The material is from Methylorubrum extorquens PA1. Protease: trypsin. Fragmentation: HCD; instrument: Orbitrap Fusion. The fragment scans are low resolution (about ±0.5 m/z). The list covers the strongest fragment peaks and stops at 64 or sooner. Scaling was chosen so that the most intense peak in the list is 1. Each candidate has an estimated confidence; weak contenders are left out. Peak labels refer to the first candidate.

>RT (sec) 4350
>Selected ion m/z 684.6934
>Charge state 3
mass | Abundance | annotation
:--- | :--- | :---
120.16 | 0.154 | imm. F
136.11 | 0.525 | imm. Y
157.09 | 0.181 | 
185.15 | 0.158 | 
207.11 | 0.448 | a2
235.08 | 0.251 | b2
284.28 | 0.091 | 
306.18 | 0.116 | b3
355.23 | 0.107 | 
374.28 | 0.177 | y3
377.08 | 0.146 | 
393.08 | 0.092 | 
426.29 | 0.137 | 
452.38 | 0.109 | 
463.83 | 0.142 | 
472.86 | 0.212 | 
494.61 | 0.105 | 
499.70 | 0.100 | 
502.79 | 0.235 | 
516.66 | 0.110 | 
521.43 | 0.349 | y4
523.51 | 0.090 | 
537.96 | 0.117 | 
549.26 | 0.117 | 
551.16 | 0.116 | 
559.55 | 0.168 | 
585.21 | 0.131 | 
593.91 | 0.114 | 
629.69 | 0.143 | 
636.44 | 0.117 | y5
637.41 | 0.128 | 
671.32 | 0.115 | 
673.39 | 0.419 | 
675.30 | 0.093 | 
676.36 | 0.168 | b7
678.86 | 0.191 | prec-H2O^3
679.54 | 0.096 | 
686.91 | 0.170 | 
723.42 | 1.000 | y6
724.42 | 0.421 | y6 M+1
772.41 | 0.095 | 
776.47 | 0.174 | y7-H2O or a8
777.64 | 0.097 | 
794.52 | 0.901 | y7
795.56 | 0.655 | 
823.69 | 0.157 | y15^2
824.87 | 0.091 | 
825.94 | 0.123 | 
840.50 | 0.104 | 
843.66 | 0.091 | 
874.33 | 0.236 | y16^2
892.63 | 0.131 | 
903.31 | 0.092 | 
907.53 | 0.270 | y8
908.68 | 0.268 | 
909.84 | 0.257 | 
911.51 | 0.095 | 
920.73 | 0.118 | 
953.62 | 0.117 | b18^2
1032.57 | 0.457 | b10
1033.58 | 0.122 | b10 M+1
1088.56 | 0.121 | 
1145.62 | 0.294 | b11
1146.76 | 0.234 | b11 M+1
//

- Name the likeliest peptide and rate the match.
  AYATGPDKDLLLASDFNIK
Reliability: almost certain
Other possibilities: nothing close

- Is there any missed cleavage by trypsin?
  Total missed: 1 (after K8).

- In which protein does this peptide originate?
  Methanol dehydrogenase, alpha subunit (mxaF, A0A1P8QPB7), residues 225 to 243; it is shared, with other genes numbering 1.

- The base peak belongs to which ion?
  m/z 723.42 is y6: the last 6 residues (SDFNIK), charge 1+.